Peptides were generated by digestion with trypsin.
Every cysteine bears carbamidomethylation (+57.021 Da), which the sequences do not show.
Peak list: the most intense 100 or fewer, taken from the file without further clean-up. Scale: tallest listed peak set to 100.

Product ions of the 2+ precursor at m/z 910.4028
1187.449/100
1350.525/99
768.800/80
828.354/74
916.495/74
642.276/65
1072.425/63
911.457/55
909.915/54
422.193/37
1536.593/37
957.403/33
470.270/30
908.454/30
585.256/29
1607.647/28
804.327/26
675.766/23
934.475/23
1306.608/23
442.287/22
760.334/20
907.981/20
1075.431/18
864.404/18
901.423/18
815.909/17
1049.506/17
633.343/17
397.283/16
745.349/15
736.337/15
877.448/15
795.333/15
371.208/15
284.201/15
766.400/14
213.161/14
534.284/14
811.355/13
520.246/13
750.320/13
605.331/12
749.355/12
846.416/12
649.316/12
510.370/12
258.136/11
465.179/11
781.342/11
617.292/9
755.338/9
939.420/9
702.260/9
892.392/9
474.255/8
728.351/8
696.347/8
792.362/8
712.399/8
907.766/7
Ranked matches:
1. VLAWYDN[+0.9840]EWGYSCR (0.99)
PTMs: deamidation on N7
Molecular formula: C83H110N20O25S
Calculated mass: 1818.7672 Da
Precursor mass error: +13.1 ppm
Intensity explained: 56%
Cleavages seen: 10 of 13
Precursor neutral mass: 1818.791 Da
Stretches of unproven order: V1-L2, S12-R14
Assigned peaks: 422.193 is y3; 585.256 is y4; 642.276 is y5; 828.354 is y6; 957.403 is y7; 1072.425 is y8; 1187.449 is y9; 1350.525 is y10; 675.766 is y10 2+; 1536.593 is y11; 768.800 is y11 2+; 1607.647 is y12; 804.327 is y12 2+; 213.161 is b2; 284.201 is b3; 470.270 is b4; 633.343 is b5; 795.333 is y12-H2O 2+; 442.287 is a4; 371.208 is internal-LAW; 465.179 is internal-WYD; 534.284 is internal-LAWY